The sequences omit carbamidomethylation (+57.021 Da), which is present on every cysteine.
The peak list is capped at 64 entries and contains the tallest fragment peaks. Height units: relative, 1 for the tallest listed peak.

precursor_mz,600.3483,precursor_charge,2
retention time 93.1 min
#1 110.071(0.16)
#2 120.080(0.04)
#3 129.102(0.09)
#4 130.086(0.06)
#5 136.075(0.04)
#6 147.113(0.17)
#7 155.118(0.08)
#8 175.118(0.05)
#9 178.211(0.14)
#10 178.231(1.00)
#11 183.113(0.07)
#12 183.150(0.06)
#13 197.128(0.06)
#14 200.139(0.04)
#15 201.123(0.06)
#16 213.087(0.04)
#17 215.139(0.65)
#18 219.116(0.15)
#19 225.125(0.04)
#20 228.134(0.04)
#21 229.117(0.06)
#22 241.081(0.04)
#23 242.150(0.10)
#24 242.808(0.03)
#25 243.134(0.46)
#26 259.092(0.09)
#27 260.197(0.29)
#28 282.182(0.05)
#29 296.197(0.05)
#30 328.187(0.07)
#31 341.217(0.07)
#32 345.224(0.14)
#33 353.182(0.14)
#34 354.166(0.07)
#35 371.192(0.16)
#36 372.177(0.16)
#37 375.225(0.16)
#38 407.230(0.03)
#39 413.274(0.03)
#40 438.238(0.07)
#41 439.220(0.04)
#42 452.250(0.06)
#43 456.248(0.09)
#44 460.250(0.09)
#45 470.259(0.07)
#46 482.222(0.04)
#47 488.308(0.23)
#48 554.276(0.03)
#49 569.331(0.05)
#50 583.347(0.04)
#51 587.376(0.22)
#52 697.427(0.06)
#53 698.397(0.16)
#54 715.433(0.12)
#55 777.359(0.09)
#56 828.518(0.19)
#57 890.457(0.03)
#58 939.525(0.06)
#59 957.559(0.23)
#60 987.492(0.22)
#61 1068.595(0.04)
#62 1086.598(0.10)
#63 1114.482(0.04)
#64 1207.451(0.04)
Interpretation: LEELQVLDIK
Confidence in the match: 99%
Formula: C54H94N12O18; Calculated monoisotopic mass: 1198.6809 Da; Precursor mass error: +1.0 ppm; Matched intensity: 57%; Bond coverage: 9 of 9; Observed mass: 1198.682 Da
Fragment annotation:
- 147.113: y1
- 260.197: y2
- 375.225: y3
- 488.308: y4
- 587.376: y5
- 715.433: y6
- 828.518: y7
- 957.559: y8
- 1086.598: y9
- 243.134: b2
- 372.177: b3
- 129.102: y1-H2O
- 130.086: y1-NH3
- 697.427: y6-H2O
- 1068.595: y9-H2O
- 225.125: b2-H2O
- 354.166: b3-H2O
- 215.139: a2
- 200.139: int QV-CO
- 201.123: int LD-CO
- 228.134: int QV
- 229.117: int LD
- 241.081: int EE-H2O
- 242.150: int LQ
- 259.092: int EE
- 328.187: int VLD
- 341.217: int LQV
- 353.182: int ELQ-H2O
- 371.192: int ELQ
- 456.248: int QVLD
- 470.259: int ELQV

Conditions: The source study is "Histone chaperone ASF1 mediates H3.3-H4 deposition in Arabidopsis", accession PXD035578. The sample analysed here came from Arabidopsis thaliana. Co-immunoprecipitation of epitope-tagged ASF1 from young inflorescences; urea digestion with Lys-C and trypsin; C18 desalting; 140 min nano-LC gradient on an in-house ReproSil C18 column; Orbitrap Fusion/Lumos MS/MS. The peptides come from proteins digested with trypsin. Ion dissociation was performed by HCD.